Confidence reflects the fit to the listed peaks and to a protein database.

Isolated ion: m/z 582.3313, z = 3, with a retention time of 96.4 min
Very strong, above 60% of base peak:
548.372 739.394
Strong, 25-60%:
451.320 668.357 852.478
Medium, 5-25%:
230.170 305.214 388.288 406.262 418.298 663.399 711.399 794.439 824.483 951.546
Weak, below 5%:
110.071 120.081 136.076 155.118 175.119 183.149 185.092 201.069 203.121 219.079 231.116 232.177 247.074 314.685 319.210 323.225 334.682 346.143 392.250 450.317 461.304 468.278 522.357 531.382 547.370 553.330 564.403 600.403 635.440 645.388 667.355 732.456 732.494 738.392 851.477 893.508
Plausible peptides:
1. [TMTpro]-TFDAIVMDPK[TMTpro] - 99%
Formula: C67[13C]14H131N13[15N]4O22S; Monoisotopic mass: 1743.9726 Da; Error: -0.3 ppm; Bonds covered: 9 of 9; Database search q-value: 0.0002; Source protein: Protein disulfide-isomerase A4 (Pdia4, P08003); Stretches of unproven order: none
Peak identities:
451.320 y1
548.372 y2
663.399 y3
794.439 y4
893.508 y5
406.262 b1
553.330 b2
668.357 b3
739.394 b4
852.478 b5
951.546 b6
645.388 y3-H2O
711.399 a4
824.483 a5
203.121 int(VM-CO)
219.079 int(MD-CO)
231.116 int(VM)
247.074 int(MD)
346.143 int(VMD)
120.081 F immonium
305.214 whole tag

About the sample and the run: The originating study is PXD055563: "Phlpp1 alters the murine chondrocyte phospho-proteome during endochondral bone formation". The sample was obtained from Mus musculus. Sample conditions: material: chondrocytes; extract: total protein (unenriched); fraction: 07. The proteins were cleaved with trypsin. Instrument: Orbitrap Fusion Lumos.